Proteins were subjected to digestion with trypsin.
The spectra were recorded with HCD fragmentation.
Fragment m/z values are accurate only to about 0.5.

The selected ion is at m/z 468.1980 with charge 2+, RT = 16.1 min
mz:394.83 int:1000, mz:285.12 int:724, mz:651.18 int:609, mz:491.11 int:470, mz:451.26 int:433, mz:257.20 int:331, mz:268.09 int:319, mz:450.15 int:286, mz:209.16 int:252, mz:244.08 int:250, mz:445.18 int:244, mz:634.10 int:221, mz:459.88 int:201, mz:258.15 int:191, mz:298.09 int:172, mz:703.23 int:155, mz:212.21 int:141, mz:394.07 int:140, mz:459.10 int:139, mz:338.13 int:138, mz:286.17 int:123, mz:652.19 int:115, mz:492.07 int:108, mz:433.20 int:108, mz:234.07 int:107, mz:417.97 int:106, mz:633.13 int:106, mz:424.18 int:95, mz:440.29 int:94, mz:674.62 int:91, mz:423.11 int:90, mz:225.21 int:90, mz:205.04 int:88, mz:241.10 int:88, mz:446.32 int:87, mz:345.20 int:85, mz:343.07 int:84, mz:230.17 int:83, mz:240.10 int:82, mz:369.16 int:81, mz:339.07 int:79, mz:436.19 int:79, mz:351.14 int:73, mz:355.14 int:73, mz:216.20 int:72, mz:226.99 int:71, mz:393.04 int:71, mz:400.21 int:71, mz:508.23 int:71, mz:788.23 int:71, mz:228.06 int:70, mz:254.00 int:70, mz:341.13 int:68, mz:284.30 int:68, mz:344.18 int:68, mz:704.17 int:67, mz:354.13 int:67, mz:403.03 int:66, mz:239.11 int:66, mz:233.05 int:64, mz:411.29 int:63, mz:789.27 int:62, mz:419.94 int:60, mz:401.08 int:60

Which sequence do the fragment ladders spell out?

Precursor neutral mass is 934.381 Da (m/z 468.1980, charge state 2+).

y fragments, read from the C-terminus, starting with one water and one proton (19.018):
y2 234.07: +215.05 = a gap consistent with K/Q + S, or N + T
y3 394.07: +160.00 = C(+57.02)
y4 491.11: +97.04 = P
y5 651.18: +160.07 = C(+57.02)
y6 788.23: +137.05 = H
Delta mass, final y ion to intact peptide (MH+): 147.16 = F

b ladder, starting at 1.007 for a proton, read from the N-terminus:
b2 285.12: +284.11 = a gap consistent with F + H, or H + M(+15.99), or K/Q + R
b3 445.18: +160.06 = C(+57.02)

What the steps support is FHC[Carbamidomethyl]PC[Carbamidomethyl](215.05 Da); they leave the rest open.

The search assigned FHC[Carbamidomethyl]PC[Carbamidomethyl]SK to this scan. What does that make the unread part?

- SK: calculated 215.127, observed 215.05
The peptide's calculated mass is 934.379 Da.

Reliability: 99%
Ions assigned: y2 = 234.07; a2 = 257.20; b2 = 285.12; y3 = 394.07; y6 2+ = 394.83; b3 = 445.18; b3 iso1 = 446.32; precursor-H2O 2+ = 459.10; y4 = 491.11; y4 iso1 = 492.07; y5-H2O = 633.13; y5 = 651.18; y5 iso1 = 652.19; y6 = 788.23